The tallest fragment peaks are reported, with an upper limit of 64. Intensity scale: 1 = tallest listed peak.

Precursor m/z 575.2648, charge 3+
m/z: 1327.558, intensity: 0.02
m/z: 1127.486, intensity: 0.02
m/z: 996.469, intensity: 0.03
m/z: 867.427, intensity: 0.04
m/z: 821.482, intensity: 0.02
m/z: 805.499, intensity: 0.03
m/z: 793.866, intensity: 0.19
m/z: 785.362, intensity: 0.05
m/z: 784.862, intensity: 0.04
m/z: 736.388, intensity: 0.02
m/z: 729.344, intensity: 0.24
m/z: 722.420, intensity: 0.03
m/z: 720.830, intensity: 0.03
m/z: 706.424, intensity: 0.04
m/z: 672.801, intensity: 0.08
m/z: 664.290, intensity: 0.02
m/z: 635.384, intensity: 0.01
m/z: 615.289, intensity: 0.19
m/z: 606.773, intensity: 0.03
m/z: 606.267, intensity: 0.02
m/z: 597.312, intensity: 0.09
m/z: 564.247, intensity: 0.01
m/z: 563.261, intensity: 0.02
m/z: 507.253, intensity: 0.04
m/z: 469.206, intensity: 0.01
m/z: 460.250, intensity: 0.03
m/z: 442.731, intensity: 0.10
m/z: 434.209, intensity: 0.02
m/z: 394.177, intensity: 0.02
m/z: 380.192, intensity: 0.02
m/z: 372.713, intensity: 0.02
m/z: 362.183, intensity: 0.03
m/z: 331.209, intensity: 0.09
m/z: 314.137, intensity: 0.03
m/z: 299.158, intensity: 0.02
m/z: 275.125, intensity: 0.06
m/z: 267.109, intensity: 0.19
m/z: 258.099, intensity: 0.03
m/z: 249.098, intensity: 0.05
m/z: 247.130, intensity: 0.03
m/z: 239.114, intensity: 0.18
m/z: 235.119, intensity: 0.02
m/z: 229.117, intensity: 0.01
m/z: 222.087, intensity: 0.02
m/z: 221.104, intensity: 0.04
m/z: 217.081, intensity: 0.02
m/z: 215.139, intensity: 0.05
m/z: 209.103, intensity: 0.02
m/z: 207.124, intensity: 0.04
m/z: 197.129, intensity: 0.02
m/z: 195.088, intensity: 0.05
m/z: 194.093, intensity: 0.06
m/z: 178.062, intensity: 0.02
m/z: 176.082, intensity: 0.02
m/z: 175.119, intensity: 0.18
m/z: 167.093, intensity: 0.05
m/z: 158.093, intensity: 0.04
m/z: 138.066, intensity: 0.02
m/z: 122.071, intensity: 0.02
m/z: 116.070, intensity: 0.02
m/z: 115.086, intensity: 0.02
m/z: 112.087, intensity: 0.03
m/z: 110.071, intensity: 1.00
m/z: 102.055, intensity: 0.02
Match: HELDSEEMRHEGVR (almost certain)
PTMs: none | Chemical formula: C69H110N24O26S | Monoisotopic mass: 1722.7744 Da | Share of listed intensity explained: 79% | Backbone bonds with an ion: 10 of 13 | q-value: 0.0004 | Precursor neutral mass: 1722.773 Da
Peak labels:
110.071 Imm-H
729.344 y(12)(2+)
793.866 y(13)(2+)
267.109 b(2)
615.289 y(10)(2+)
175.119 y(1)
239.114 a(2)
442.731 y(7)(2+)
331.209 y(3)
597.312 y(5)
672.801 y(11)(2+)
785.362 y(13)-H2O(2+) 13C
249.098 b(2)-H2O
784.862 y(13)-H2O(2+)
158.093 y(1)-NH3
867.427 y(7)-NH3
507.253 y(8)(2+)
996.469 y(8)-NH3
362.183 b(3)-H2O
460.250 y(4)
606.773 y(10)-NH3(2+)
112.087 Imm-R-NH3
720.830 y(12)-NH3(2+)
736.388 y(6)-NH3
1327.558 y(11)-NH3
664.290 y(11)-NH3(2+)
217.081 internal SE
1127.486 b(9)
299.158 y(5)(2+)
563.261 y(9)-NH3(2+)
380.192 b(3)
102.055 Imm-E
564.247 b(9)(2+)
229.117 internal LD

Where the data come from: Derived from Haloferax volcanii. Conditions of this sample: material: cytoplasmic extract, nickel affinity eluate; extract: His6-tag co-affinity isolation, tryptic digest. The protein sample was treated with trypsin for digestion. MS instrument: LTQ Orbitrap Velos | fragmentation: HCD.